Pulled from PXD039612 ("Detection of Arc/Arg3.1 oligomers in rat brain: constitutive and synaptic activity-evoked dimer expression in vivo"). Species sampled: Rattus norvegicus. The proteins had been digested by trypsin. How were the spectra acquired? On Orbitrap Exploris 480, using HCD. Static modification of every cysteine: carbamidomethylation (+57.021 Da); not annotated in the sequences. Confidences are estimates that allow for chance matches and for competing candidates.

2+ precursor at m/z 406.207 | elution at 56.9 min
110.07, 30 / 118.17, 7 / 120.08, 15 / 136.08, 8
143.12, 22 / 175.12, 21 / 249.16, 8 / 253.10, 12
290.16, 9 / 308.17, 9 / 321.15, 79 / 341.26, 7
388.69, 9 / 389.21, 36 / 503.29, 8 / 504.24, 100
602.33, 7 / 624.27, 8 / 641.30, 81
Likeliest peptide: GIHDVDR
Confidence: secure, 98%
Modifications: none
Chemical formula: C33H54N12O12
Monoisotopic mass: 810.3984 Da
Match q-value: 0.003
Species: Rattus norvegicus
Residues whose order the peaks leave open: G1-I2, V5-D6
Annotation: 175.12: y1; 389.21: y3; 504.24: y4; 641.30: y5; 321.15: y5^2; 308.17: b3; 624.27: y5-NH3; 290.16: b3-H2O; 143.12: a2; 253.10: int(HD); 110.07: immonium H